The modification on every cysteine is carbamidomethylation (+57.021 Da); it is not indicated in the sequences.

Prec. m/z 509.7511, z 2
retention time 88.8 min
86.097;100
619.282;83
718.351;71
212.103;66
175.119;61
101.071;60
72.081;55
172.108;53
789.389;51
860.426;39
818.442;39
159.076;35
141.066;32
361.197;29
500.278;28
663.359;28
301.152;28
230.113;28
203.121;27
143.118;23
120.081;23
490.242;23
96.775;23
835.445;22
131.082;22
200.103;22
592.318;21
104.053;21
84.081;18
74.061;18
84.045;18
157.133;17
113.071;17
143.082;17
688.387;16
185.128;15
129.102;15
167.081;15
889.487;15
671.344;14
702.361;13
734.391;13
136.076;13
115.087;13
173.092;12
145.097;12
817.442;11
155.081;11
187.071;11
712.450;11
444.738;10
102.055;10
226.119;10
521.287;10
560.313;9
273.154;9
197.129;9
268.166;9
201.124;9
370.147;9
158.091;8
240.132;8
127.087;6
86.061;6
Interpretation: GTAAVEEWR
Confidence: confident, 99%
Modified residues: none
Monoisotopic mass: 1017.4880 Da
Mass error: -0.3 ppm
Backbone bonds with an ion: 7 of 8
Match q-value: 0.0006
Order not fixed by the main ion series: G1-T2
Fragment ions: 72.08 = imm(V); 74.06 = imm(T); 84.05 = imm(E-H2O); 102.06 = imm(E); 115.09 = internal AA-CO; 131.08 = a2; 141.07 = b2-H2O; 143.08 = internal AA; 145.10 = internal TA-CO; 155.08 = internal TA-H2O; 158.09 = y1-NH3; 159.08 = b2; 173.09 = internal TA; 175.12 = y1; 212.10 = b3-H2O; 230.11 = b3; 273.15 = a4; 301.15 = b4; 361.20 = y2; 490.24 = y3; 619.28 = y4; 718.35 = y5; 789.39 = y6; 860.43 = y7

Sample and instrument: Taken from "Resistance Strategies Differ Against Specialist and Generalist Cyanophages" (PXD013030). Sample details: organism: Synechococcus; treatment: cyanophage infection. The protease used was trypsin. The peptide ions were fragmented by HCD; the mass spectrometer was Q Exactive.